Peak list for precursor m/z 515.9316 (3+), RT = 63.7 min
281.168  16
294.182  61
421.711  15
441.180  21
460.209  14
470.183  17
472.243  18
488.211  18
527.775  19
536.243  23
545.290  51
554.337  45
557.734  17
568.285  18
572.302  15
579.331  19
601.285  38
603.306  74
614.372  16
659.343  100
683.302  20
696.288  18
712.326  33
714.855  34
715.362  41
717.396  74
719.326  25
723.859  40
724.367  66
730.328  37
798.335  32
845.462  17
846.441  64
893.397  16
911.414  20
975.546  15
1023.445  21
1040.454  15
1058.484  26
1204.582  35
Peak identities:
294.18 → y2 +FK
554.34 → y4 +FI
717.40 → y5 +Y
846.44 → y6 +E
545.29 → y8 2+ +DK
1204.58 → y9 +D
659.34 → y10 2+ +I
723.86 → y11 2+ +E
714.86 → y11-H2O 2+
715.36 → y11-NH3 2+
488.21 → b8-NH3 2+
472.24 → internal IDDK
724.37 → y11 2+ isotope
Likeliest peptide: VEIDDKEYFIFK [99%]
Modifications: none
Molecular formula: C74H108N14O22
Theoretical neutral mass: 1544.7763 Da
Precursor error: -2.1 ppm
Matched intensity: 51%
Cleavages seen: 8 of 11
Order not shown by the fragments: D5-K6, F9-I10, F11-K12

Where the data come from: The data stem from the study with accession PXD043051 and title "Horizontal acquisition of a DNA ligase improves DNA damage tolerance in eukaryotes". The sample comes from Adineta vaga. Recorded for this sample: material: whole animal soluble protein extract. Digestion enzyme: trypsin. Instrument for these spectra: timsTOF Pro.